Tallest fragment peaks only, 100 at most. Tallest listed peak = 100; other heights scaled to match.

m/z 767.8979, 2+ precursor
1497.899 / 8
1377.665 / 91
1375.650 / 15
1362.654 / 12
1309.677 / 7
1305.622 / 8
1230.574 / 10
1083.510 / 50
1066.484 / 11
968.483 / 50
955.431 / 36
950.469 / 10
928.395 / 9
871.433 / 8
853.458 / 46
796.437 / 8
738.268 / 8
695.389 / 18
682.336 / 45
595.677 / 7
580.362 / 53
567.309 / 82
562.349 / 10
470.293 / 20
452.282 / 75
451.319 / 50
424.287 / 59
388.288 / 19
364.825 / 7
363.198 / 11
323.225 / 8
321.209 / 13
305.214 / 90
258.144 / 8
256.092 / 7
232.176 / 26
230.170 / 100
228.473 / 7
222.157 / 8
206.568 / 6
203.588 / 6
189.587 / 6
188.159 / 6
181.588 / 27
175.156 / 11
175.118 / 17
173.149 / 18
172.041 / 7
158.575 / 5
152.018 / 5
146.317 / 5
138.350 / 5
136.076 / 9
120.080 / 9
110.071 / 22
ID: (+304.21)-FN(+0.98)DGTDEK(+304.21), secure
Formula: C54[13C]14H105N11[15N]4O24 | Monoisotopic mass: 1533.7808 Da | Precursor mass error: +0.3 ppm | Cleavages seen: 7 of 7 | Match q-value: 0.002 | Order not shown by the fragments: none
Peak labels: immonium F = 120.080; whole tag = 305.214; a1 = 424.287; y1 = 451.319; b1 = 452.282; y2-H2O = 562.349; b2 = 567.309; y2 = 580.362; b3 = 682.336; y3 = 695.389; y4 = 796.437; y5 = 853.458; y6-H2O = 950.469; b6 = 955.431; y6 = 968.483; y7 = 1083.510

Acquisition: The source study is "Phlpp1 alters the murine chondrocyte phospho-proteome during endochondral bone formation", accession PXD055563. Source species: Mus musculus. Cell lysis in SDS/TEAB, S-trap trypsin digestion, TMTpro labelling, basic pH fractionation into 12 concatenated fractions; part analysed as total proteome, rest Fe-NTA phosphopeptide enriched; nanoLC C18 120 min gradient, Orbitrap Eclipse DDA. Recorded for this sample: material: chondrocytes; extract: total protein (unenriched); fraction: 05. Digested with trypsin.